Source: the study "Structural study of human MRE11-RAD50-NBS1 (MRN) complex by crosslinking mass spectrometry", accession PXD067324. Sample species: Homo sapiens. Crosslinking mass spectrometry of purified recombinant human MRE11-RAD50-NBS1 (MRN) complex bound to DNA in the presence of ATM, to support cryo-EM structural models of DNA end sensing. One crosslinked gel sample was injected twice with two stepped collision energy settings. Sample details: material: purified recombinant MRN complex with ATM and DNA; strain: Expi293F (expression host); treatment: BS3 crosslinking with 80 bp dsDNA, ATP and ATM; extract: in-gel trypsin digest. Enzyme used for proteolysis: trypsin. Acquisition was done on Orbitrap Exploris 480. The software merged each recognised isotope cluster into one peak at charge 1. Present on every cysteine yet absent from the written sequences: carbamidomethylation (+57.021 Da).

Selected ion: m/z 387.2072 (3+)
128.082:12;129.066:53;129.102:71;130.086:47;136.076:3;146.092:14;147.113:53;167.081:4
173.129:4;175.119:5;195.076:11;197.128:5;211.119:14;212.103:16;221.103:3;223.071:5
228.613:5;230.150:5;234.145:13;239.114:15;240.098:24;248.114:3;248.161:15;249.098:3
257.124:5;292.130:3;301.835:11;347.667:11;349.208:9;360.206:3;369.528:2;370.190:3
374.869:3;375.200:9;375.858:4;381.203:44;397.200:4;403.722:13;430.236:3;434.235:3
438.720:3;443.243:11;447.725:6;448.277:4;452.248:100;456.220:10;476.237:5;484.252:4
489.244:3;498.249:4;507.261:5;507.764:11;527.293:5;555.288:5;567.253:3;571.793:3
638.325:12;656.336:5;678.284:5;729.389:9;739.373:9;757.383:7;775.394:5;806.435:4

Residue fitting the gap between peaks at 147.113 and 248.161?
The two peaks differ by 101.048; this matches threonine (T), residue mass 101.048.

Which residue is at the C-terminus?
K, that is, lysine.

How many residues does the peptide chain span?
The peptide has 10 residues.

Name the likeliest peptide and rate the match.
QQPSRN[Deamidated]VTTK, 98%

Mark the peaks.
129.102 -> y1-H2O; 130.086 -> y1-NH3; 147.113 -> y1; 230.150 -> y2-H2O; 239.114 -> b2-H2O; 240.098 -> b2-NH3; 248.161 -> y2; 257.124 -> b2; 301.835 -> y8+++; 347.667 -> b6-H2O++; 349.208 -> y3; 360.206 -> y6++; 381.203 -> precursor-H2O+++; 397.200 -> b7-H2O++; 403.722 -> y7++; 443.243 -> y8-H2O++; 447.725 -> b8-H2O++; 448.277 -> y4; 452.248 -> y8++; 456.220 -> internal-PSRN[Deamidated]; 498.249 -> b9-H2O++; 507.764 -> y9-NH3++; 555.288 -> internal-PSRN[Deamidated]V; 656.336 -> internal-PSRN[Deamidated]VT; 806.435 -> y7